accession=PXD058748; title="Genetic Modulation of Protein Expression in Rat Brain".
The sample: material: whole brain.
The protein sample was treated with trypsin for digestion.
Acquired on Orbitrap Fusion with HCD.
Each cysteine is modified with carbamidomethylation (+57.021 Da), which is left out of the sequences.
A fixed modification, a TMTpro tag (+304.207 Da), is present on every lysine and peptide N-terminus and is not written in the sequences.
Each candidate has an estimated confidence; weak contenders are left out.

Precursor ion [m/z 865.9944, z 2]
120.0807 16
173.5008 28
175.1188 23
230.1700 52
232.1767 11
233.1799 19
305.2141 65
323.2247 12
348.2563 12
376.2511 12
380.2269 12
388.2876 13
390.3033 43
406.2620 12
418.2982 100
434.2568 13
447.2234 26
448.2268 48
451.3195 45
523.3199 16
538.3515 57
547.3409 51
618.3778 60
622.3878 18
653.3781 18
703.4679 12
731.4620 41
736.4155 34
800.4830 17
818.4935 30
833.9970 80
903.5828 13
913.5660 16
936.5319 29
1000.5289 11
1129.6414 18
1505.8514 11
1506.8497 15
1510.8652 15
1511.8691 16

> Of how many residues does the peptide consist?
10 amino acid residues.

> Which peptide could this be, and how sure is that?
LEAISIM[Oxidation]DSK
Probability: 99%

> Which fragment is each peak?
ion	m/z
b1	418.30
prec-CH4SO++	834.00
intact tag	305.21
b3	618.38
y2	538.35
b2	547.34
y1	451.32
a1	390.30
b4	731.46
y4-CH4SO	736.42
b5	818.49
y6-CH4SO	936.53
y3	653.38
b8-CH4SO	1129.64
b5-H2O	800.48
b6-H2O	913.57
a4	703.47
y6	1000.53

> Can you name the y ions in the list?
y1, y2, y3 and y6.